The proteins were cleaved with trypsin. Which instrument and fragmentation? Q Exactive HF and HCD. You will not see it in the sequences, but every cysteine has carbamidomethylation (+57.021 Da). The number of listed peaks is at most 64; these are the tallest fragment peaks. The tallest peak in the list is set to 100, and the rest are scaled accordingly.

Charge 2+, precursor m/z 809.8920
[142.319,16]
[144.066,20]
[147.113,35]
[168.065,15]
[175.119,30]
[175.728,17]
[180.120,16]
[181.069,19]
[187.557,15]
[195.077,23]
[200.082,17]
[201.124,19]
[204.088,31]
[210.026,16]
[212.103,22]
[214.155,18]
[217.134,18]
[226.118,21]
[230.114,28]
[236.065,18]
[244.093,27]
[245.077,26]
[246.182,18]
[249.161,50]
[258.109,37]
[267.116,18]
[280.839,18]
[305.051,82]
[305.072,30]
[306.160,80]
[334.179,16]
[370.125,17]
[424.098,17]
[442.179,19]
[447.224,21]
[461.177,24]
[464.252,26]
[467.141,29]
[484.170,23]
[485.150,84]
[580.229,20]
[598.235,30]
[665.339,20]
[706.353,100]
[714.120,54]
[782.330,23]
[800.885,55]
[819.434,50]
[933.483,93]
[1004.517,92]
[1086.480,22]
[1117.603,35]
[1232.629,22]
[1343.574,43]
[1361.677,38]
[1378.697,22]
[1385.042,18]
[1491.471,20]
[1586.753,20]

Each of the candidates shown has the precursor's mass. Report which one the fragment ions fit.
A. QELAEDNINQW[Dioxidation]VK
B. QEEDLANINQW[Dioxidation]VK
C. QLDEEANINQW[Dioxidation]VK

Candidate B, QEEDLANINQW[Dioxidation]VK. Matched fragment ions of the b and y series: 8 for A, 11 for B and 7 for C.

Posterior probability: 0.90
Explained peaks:
147.11  y1+
246.18  y2+
464.25  y3+
706.35  y5+
819.43  y6+
933.48  y7+
1004.52  y8+
1117.60  y9+
1232.63  y10+
1361.68  y11+
258.11  b2+
447.22  y3-NH3+
370.13  b3-NH3+
484.17  b4-H2O+
485.15  b4-NH3+
598.24  b5-NH3+
782.33  b7-H2O+
230.11  a2+
800.89  p-H2O++
245.08  int ED
461.18  int NQW[Dioxidation]